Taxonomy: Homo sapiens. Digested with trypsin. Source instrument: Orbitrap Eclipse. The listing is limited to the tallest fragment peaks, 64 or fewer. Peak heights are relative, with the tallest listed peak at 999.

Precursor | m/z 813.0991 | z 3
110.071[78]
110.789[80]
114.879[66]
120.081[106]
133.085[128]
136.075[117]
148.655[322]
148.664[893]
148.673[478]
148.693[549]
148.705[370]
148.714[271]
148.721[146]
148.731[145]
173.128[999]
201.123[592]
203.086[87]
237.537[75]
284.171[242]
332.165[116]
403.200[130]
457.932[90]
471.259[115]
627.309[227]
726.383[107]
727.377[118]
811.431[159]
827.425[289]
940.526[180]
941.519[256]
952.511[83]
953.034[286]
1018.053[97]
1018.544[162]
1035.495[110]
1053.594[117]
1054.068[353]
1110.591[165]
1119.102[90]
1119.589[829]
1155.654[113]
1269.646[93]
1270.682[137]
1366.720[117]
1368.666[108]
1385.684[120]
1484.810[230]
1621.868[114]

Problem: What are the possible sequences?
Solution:
1. TVMAMGILHTIDTILTVVEDHK (firm)

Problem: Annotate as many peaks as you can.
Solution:
ion	m/z
immonium H	110.071
a2	173.128
b2	201.123
y2	284.171
b3	332.165
b4	403.200
y5	627.309
y6	726.383
y7	827.425
y8	940.526
y17(2+)	952.511
y18(2+)	1018.053
y9	1053.594
y20-NH3(2+)	1110.591
y20(2+)	1119.102
y11	1269.646

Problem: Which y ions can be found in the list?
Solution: y2, y5, y6, y7, y8, y9, y11, y17, y18 and y20.

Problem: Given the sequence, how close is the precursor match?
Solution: The theoretical value, m/z 813.0992, yields a relative error of -0.1 ppm.